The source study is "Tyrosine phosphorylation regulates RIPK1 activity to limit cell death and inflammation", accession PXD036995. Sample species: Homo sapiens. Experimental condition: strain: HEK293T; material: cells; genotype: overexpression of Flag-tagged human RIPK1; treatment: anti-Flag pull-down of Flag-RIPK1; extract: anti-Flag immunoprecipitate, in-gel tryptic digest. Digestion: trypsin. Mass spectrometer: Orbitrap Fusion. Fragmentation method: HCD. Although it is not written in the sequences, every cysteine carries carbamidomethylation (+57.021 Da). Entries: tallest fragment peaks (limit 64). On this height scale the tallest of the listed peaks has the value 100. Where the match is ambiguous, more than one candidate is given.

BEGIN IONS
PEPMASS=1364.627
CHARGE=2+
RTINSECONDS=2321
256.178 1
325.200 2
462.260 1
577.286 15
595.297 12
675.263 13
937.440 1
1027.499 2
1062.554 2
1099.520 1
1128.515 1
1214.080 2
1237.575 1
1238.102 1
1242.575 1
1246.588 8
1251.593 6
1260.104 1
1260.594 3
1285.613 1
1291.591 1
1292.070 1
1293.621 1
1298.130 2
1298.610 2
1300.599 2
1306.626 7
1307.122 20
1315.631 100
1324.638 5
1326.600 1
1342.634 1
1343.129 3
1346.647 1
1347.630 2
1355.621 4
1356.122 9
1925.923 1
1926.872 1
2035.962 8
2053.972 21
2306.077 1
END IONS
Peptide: RVS(ph)HDPFAQQRPYENFQNTEGK
Confidence in the match: 90%
Mods: phosphorylation on S3
Theoretical neutral mass: 2727.2191 Da
Share of listed intensity explained: 67%
Bonds covered: 5 of 21
Stretches of unproven order: R1-V2, H4-D5, P6-R11, P12-E14, N15-K22
What each peak is: 256.178 -> b2, 325.200 -> b3-H3PO4, 462.260 -> b4-H3PO4, 577.286 -> b5-H3PO4, 675.263 -> b5, 937.440 -> y8, 1027.499 -> y17^2, 1214.080 -> b20-H3PO4^2, 1237.575 -> y21-H3PO4^2, 1242.575 -> b21-H3PO4^2, 1315.631 -> prec-H3PO4^2, 1326.600 -> y11, 1355.621 -> prec-H2O^2, 1356.122 -> prec-NH3^2, 2035.962 -> y17-H2O, 2053.972 -> y17, 2306.077 -> y19